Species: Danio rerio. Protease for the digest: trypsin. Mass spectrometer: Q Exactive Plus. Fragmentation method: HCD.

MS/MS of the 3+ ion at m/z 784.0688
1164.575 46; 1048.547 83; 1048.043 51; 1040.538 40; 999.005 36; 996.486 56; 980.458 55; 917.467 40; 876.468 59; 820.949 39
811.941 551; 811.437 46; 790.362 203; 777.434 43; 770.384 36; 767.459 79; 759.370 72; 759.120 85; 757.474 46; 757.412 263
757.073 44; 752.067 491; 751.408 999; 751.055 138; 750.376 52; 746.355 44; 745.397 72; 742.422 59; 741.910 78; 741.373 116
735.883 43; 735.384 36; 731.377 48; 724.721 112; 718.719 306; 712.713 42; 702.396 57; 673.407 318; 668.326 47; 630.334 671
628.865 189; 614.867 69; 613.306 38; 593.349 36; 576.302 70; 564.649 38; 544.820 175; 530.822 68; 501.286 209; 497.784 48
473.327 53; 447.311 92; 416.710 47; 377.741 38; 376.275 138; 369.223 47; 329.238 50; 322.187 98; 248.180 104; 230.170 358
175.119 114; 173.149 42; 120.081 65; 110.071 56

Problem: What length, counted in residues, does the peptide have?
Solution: Peptide length = 17 residues.

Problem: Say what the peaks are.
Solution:
ion	m/z
imm(F)	120.081
y1	175.119
intact tag	230.170
y2	322.187
b1	329.238
b3	501.286
b6++	544.820
b7++	593.349
y5-NH3	613.306
b8++	628.865
y5	630.334
b5	731.377
b10++	741.910
precursor-H3PO4+++	751.408
b11++	777.434
b12-H3PO4++	811.941
y14-H3PO4++	876.468
y9-H3PO4	996.486
y11-H3PO4	1164.575

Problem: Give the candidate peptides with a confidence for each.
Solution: [TMT6plex]-VGDTEK[TMT6plex]PAPEAS[Phospho]PPNFR
Posterior probability: 0.99

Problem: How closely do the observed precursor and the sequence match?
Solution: Theoretical m/z 784.0663; mass error +3.1 ppm.

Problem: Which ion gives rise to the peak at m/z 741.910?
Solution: The m/z 741.910 peak is b10++, meaning the first 10 residues (VGDTEKPAPE), charge 2+.